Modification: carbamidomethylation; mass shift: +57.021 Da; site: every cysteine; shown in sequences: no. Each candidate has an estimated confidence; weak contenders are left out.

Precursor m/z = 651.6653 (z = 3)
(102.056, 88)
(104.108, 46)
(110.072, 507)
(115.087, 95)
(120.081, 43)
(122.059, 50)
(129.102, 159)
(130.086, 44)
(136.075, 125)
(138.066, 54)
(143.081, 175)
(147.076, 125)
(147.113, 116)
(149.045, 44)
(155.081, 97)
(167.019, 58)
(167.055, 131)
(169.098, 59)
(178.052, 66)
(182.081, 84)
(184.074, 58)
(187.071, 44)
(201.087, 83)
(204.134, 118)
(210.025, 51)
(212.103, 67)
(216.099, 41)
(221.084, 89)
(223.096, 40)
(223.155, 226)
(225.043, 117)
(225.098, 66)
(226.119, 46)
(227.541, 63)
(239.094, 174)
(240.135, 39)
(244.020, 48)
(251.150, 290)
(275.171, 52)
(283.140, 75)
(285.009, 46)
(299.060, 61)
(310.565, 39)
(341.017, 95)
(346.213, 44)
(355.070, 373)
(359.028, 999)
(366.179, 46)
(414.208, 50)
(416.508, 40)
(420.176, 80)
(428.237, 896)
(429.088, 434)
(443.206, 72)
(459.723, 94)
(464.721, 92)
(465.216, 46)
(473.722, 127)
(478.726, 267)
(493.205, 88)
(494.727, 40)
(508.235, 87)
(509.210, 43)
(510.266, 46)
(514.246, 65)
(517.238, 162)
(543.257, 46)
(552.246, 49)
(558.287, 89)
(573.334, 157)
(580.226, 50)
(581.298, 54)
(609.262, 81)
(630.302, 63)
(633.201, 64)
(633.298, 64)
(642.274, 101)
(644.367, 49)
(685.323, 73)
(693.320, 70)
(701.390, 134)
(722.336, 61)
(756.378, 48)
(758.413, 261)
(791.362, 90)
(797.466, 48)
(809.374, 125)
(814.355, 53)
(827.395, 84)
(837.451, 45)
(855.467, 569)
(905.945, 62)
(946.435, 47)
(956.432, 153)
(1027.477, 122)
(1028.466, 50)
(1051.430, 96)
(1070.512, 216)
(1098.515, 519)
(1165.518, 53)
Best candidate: AAAEAREQEAAPGGAGGLAAGK, 99%
Elemental formula: C80H133N27O30 | Monoisotopic mass: 1951.9712 Da | Mass error: +1.5 ppm | Explained intensity: 37% | Bonds covered: 13 of 21 | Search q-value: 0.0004 | Protein's organism: Homo sapiens | Neutral mass: 1951.974 Da | Cleavage: one end was not made by the enzyme | Residues whose order the peaks leave open: A3-Q8, G16-L18
Fragment ions: [(102.056, "immonium E"), (115.087, "a_2"), (129.102, "y_1-H2O"), (130.086, "y_1-NH3"), (143.081, "b_2"), (147.113, "y_1"), (204.134, "y_2"), (212.103, "internal PGG"), (226.119, "internal APG"), (240.135, "internal AAP"), (275.171, "y_3"), (283.140, "internal APGG"), (346.213, "y_4"), (414.208, "b_8^2"), (428.237, "y_11^2"), (478.726, "b_9^2"), (514.246, "b_10^2"), (573.334, "y_7"), (644.367, "y_8"), (701.390, "y_9"), (758.413, "y_10"), (827.395, "b_8"), (855.467, "y_11"), (905.945, "y_20^2"), (956.432, "b_9"), (1027.477, "b_10"), (1098.515, "b_11")]

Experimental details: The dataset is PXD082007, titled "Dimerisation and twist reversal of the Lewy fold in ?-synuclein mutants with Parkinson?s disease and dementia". The sample was obtained from Homo sapiens. Conditions of this sample: material: brain; extract: sarkosyl-insoluble fraction; method: label-free LC-MS/MS, Q Exactive Plus. Peptides were produced with trypsin as the protease. Tandem mass spectra were obtained by HCD.